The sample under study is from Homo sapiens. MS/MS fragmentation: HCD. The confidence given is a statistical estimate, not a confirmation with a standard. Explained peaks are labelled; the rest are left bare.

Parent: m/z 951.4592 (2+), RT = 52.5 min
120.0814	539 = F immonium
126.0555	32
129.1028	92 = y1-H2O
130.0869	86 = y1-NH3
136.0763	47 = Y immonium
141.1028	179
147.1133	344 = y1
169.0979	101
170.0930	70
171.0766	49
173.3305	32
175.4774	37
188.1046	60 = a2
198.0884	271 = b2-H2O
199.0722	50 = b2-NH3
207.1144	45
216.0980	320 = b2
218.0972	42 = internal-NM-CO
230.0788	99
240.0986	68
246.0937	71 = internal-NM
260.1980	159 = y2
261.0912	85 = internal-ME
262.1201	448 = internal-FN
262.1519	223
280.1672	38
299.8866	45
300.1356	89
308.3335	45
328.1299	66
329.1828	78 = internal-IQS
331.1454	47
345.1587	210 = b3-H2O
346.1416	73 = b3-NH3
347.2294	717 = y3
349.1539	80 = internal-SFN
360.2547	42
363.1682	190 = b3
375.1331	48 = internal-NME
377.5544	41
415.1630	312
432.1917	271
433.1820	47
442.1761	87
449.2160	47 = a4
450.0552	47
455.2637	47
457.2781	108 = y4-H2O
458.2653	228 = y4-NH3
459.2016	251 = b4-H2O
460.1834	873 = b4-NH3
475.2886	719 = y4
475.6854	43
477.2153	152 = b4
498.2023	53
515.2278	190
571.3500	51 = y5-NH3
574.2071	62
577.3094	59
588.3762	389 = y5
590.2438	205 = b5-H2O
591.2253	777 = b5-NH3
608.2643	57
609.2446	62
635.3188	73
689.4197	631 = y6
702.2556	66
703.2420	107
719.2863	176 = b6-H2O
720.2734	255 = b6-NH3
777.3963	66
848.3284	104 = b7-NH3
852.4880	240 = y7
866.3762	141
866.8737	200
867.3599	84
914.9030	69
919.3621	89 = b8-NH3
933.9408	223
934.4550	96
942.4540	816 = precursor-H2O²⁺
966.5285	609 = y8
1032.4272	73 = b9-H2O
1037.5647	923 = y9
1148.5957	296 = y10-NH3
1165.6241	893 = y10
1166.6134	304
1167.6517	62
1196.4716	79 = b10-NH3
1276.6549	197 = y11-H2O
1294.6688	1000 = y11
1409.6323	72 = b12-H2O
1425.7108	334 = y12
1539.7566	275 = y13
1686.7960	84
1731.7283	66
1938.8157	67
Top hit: QSFNMEQANYTIQSLK
Confidence: 99%
PTMs: none
Chemical formula: C82H128N22O28S
Monoisotopic mass: 1900.8989 Da
Intensity explained: 77%
Organism: Homo sapiens
Order taken from the database: Q1-S2